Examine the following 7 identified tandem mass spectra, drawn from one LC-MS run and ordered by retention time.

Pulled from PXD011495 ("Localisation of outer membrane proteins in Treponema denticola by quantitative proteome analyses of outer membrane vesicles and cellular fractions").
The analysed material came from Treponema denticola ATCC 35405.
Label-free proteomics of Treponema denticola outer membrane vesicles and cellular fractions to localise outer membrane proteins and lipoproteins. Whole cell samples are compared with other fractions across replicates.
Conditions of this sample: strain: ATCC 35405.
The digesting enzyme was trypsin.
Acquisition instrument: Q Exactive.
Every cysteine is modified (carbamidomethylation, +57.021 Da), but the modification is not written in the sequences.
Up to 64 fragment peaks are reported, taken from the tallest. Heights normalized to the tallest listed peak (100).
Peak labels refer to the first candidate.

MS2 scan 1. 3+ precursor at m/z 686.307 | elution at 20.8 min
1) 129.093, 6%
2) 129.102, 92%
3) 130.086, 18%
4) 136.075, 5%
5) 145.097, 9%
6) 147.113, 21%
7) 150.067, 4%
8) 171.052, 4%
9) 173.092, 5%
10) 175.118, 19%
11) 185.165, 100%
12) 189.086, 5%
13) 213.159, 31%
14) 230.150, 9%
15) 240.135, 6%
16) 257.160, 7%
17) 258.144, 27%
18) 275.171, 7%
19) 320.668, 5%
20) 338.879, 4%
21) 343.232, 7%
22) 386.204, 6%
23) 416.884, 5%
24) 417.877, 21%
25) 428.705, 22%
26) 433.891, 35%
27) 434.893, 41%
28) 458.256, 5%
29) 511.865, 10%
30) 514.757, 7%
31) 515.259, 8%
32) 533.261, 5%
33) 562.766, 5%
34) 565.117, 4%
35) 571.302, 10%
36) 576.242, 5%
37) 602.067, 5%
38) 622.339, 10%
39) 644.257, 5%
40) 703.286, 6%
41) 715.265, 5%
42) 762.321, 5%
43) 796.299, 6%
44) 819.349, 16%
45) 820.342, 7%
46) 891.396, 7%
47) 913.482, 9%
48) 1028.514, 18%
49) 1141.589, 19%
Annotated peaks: 147.113 is y1 +K; 275.171 is y2 +Q; 533.261 is y4 +EE; 762.321 is y6 +DN; 819.349 is y7 +G; 213.159 is b2 +LV; 129.102 is y1-H2O; 130.086 is y1-NH3; 257.160 is y2-H2O; 258.144 is y2-NH3; 386.204 is y3-H2O; 703.286 is y12-H2O 2+; 185.165 is a2
Matches:
* LVTAM[Oxidation]THTDNHGDNEEQK via the M+1 peak, 0.85

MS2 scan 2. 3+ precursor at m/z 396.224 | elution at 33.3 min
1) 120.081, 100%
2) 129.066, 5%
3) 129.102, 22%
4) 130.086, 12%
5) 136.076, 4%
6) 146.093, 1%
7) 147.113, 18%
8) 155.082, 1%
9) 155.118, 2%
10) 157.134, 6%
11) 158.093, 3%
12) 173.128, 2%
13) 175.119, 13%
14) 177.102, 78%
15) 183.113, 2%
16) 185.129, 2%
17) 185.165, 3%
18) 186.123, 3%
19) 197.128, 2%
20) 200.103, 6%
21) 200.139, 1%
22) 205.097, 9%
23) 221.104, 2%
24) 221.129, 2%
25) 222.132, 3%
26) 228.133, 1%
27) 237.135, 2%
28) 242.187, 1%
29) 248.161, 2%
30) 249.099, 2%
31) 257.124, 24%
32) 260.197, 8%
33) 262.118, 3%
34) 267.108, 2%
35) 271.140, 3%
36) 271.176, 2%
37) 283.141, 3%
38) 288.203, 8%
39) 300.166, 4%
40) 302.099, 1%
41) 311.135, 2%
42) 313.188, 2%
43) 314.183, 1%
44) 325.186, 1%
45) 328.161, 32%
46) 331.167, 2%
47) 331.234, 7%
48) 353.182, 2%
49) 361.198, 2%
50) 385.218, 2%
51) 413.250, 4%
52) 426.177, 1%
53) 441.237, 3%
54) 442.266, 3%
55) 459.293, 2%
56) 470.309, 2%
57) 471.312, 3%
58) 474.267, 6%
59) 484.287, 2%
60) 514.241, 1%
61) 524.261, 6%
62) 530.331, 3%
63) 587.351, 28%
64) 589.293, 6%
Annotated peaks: 175.119 is y1 +R; 288.203 is y2 +L; 474.267 is y4 +GE; 589.293 is y5 +D; 186.123 is b2 +GK; 314.183 is b3 +Q; 413.250 is b4 +V; 484.287 is b5 +A; 385.218 is b8 2+ +IDG; 158.093 is y1-NH3; 271.176 is y2-NH3
Matches:
* GKQVAIDGELR via the M+1 peak, 0.90

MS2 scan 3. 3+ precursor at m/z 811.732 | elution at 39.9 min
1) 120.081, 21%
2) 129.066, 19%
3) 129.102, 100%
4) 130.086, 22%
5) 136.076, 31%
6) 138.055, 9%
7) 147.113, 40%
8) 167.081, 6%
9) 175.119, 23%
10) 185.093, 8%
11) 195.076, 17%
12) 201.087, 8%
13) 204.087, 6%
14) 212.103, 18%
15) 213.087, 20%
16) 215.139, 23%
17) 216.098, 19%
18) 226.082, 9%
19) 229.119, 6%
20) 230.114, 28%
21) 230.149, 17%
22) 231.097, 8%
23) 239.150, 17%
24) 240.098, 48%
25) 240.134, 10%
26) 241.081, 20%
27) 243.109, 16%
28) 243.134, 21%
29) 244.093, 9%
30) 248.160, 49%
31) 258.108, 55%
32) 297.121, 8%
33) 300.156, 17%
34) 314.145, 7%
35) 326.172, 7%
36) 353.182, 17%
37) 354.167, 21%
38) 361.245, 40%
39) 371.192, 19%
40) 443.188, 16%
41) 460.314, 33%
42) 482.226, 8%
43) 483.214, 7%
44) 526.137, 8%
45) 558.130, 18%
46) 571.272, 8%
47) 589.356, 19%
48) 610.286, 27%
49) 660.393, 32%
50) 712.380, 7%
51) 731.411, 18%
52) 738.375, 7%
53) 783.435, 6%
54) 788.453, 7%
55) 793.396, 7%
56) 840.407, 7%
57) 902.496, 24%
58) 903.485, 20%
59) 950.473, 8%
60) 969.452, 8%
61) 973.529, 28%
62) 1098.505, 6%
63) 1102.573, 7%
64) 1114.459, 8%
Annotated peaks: 147.113 is y1 +K; 248.160 is y2 +T; 361.245 is y3 +L; 460.314 is y4 +V; 589.356 is y5 +E; 660.393 is y6 +A; 788.453 is y7 +Q; 902.496 is y8 +N; 973.529 is y9 +A; 1102.573 is y10 +E; 258.108 is b2 +QE; 371.192 is b3 +I; 129.102 is y1-H2O; 130.086 is y1-NH3; 230.149 is y2-H2O; 240.098 is b2-H2O; 241.081 is b2-NH3; 353.182 is b3-H2O; 354.167 is b3-NH3; 482.226 is b4-H2O; 610.286 is b5-H2O; 738.375 is b6-H2O; 840.407 is b7-NH3; 969.452 is b8-NH3; 230.114 is a2; 201.087 is internal EA; 213.087 is internal TE-H2O; 215.139 is internal LT; 216.098 is internal TN; 226.082 is internal NE-H2O; 229.119 is internal EV; 231.097 is internal TE; 243.109 is internal NQ; 243.134 is internal EI; 244.093 is internal NE; 300.156 is internal AEV; 314.145 is internal ANQ; 443.188 is internal EANQ
Matches:
* QEIEQKTEETNEANQAEVLTK via the M+1 peak, 0.98

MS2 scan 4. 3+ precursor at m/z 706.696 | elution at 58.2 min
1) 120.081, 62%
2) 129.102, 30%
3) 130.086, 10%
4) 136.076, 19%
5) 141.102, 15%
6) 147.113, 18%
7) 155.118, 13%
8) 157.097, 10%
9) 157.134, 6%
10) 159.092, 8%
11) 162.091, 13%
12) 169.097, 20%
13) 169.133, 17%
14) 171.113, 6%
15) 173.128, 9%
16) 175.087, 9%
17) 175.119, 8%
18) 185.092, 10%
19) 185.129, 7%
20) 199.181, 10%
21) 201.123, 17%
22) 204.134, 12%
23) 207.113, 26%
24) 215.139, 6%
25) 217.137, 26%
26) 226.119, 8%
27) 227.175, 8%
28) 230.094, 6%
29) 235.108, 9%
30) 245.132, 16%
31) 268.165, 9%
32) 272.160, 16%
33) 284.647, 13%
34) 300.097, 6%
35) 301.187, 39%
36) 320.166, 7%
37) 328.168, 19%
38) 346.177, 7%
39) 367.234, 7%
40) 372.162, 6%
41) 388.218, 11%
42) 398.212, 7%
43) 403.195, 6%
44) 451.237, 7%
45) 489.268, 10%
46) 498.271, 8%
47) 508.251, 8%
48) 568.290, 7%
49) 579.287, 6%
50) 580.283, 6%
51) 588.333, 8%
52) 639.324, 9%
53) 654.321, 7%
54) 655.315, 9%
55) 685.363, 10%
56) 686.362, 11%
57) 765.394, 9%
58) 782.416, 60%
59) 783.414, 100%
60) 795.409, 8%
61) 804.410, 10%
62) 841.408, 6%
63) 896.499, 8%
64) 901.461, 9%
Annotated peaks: 147.113 is y1 +K; 204.134 is y2 +G; 301.187 is y3 +P; 388.218 is y4 +S; 489.268 is y5 +T; 588.333 is y6 +V; 804.410 is y8 +SE; 901.461 is y9 +P; 451.237 is y9 2+; 235.108 is b2 +FS; 403.195 is b4 +PA; 129.102 is y1-H2O; 130.086 is y1-NH3; 207.113 is a2; 268.165 is internal PAV; 568.290 is internal PAVYH; 639.324 is internal PAVYHA; 120.081 is F immonium; 136.076 is Y immonium
Matches:
* FSPAVYHAVGVSPSEVTSPGK via the M+2 peak, 0.99

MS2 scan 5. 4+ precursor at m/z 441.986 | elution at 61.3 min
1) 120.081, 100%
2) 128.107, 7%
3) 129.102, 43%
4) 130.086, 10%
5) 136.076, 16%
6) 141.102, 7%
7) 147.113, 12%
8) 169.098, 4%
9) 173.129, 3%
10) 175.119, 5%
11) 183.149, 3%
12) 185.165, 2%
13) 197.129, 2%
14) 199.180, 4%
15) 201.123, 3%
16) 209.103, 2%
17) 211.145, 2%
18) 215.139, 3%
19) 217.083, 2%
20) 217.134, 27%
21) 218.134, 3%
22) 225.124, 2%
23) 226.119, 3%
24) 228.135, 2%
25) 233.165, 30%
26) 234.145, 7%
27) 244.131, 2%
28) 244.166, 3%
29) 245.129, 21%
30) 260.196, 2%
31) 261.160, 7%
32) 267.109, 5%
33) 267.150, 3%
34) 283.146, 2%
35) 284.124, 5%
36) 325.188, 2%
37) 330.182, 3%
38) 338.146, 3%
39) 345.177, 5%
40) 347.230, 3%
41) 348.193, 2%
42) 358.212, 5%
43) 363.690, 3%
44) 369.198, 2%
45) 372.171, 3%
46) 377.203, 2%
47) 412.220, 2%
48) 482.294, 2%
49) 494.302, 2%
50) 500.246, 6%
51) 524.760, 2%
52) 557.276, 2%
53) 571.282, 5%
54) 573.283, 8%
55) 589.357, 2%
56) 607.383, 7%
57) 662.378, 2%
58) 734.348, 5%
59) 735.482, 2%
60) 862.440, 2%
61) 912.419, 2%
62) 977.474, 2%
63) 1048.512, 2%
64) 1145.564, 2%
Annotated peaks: 147.113 is y1 +K; 234.145 is y2 +S; 500.246 is y4 +HE; 571.282 is y5 +A; 734.348 is y6 +Y; 862.440 is y7 +K; 977.474 is y8 +D; 1048.512 is y9 +A; 524.760 is y9 2+; 1145.564 is y10 +P; 573.283 is y10 2+; 261.160 is b2 +FL; 358.212 is b3 +P; 129.102 is y1-H2O; 130.086 is y1-NH3; 345.177 is y3-H2O; 233.165 is a2; 141.102 is internal PA-CO; 169.098 is internal PA; 183.149 is internal LP-CO; 209.103 is internal AH; 211.145 is internal LP; 217.083 is internal ES; 217.134 is internal PF-CO; 244.131 is internal DK; 245.129 is internal PF; 267.109 is internal HE; 284.124 is internal PAD; 338.146 is internal AHE; 412.220 is internal PADK; 120.081 is F immonium; 136.076 is Y immonium
Matches:
* FLPFLPADKYAHESK via the M+2 peak, 0.99

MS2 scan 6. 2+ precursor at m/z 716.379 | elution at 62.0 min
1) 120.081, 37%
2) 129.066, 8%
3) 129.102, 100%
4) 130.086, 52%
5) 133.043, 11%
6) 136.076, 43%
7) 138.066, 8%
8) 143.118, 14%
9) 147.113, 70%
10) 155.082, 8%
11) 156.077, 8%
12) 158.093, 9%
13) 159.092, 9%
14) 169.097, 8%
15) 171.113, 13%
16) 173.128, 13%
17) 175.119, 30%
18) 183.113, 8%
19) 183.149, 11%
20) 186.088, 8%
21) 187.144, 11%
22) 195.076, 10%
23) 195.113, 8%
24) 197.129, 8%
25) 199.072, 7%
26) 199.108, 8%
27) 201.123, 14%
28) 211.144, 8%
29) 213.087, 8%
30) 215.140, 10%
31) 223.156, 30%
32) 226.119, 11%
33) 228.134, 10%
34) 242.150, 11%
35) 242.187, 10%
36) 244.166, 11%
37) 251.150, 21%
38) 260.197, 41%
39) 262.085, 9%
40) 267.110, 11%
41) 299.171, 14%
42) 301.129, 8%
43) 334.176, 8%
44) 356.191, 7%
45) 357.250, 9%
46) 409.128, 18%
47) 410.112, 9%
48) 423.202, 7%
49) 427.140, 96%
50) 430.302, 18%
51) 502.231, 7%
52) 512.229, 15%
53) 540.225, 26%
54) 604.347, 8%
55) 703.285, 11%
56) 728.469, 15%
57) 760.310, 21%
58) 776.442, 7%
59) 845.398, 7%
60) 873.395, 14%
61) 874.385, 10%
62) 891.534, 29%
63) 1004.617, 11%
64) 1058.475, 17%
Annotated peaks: 147.113 is y1 +K; 260.197 is y2 +L; 430.302 is y4 +GI; 728.469 is y7 +GLQ; 891.534 is y8 +Y; 1004.617 is y9 +I; 427.140 is b3 +CEH; 540.225 is b4 +I; 703.285 is b5 +Y; 760.310 is b6 +G; 873.395 is b7 +L; 1058.475 is b9 +QG; 129.102 is y1-H2O; 130.086 is y1-NH3; 242.187 is y2-H2O; 409.128 is b3-H2O; 133.043 is a1; 262.085 is a2; 512.229 is a4; 845.398 is a7; 143.118 is internal GL-CO; 158.093 is internal QG-CO; 171.113 is internal GL; 186.088 is internal QG; 223.156 is internal HI-CO; 242.150 is internal LQ; 251.150 is internal HI; 267.110 is internal EH; 299.171 is internal GLQ; 334.176 is internal IYG; 356.191 is internal GLQG; 136.076 is Y immonium
Matches:
* CEHIYGLQGILK via the M+1 peak, 0.99

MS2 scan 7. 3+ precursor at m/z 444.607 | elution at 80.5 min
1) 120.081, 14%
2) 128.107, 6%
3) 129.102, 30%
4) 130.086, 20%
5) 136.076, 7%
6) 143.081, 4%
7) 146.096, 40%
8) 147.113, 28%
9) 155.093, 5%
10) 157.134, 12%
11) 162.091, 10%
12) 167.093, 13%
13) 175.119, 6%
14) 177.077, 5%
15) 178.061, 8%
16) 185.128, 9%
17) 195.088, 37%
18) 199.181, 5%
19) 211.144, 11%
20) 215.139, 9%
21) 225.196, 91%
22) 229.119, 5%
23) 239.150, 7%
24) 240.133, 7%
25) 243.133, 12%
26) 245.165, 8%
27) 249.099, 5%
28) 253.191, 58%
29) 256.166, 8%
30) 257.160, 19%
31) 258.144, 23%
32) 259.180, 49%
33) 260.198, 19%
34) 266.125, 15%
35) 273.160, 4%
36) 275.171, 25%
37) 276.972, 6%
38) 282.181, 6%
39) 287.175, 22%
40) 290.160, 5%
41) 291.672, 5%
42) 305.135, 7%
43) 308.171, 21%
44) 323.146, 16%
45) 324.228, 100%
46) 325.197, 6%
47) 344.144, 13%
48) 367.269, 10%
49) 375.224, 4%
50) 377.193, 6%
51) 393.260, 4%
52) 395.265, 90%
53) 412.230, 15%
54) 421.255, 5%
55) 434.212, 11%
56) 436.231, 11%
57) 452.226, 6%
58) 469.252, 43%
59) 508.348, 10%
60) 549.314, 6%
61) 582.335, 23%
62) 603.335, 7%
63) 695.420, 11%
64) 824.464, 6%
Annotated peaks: 147.113 is y1 +K; 275.171 is y2 +Q; 412.230 is y3 +H; 469.252 is y4 +G; 582.335 is y5 +L; 291.672 is y5 2+; 695.420 is y6 +L; 824.464 is y7 +E; 253.191 is b2 +[Delta:H(2)C(2)]-LL; 324.228 is b3 +A; 395.265 is b4 +A; 508.348 is b5 +L; 129.102 is y1-H2O; 130.086 is y1-NH3; 257.160 is y2-H2O; 258.144 is y2-NH3; 452.226 is y4-NH3; 225.196 is a2; 367.269 is a4; 143.081 is internal AA; 157.134 is internal LA-CO; 167.093 is internal GH-CO; 185.128 is internal LA; 195.088 is internal GH; 215.139 is internal LE-CO; 243.133 is internal LE; 256.166 is internal LAA; 266.125 is internal HQ; 308.171 is internal LGH; 323.146 is internal GHQ; 421.255 is internal LLGH; 436.231 is internal LGHQ
Matches:
* [Delta:H(2)C(2)]-LLAALELLGHQK, 0.90